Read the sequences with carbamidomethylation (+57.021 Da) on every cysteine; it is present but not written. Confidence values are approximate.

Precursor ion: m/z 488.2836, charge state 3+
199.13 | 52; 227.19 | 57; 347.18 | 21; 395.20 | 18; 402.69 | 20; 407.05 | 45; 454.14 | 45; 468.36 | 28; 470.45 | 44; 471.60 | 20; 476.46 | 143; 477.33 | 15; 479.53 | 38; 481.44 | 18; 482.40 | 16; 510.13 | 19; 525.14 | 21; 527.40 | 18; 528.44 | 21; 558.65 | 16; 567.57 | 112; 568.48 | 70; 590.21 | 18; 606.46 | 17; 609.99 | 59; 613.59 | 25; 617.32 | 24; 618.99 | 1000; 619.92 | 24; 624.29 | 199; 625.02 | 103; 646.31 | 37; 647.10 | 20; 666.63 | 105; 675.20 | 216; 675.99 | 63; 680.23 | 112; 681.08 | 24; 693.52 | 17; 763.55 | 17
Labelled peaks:
y6++ 347.18
y8++ 468.36
y9++ 525.14
y11++ 618.99
y12++ 675.20
b2 227.19
b5 528.44
y12-H2O++ 666.63
a2 199.13
Leading candidate: LLTSLLESNTHVK(+8.01) (prob. 99%)
Mods: a heavy SILAC label on K13; Calculated monoisotopic mass: 1461.8282 Da; Error: +0.5 ppm; Matched intensity: 52%; Bonds covered: 5 of 12; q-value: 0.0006; Observed mass: 1461.829 Da

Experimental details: Species: Staphylococcus aureus subsp. aureus str. Newman. The sample was digested using trypsin. MS/MS fragmentation: CID. Fragments were measured at unit resolution, so match them within 0.5 m/z.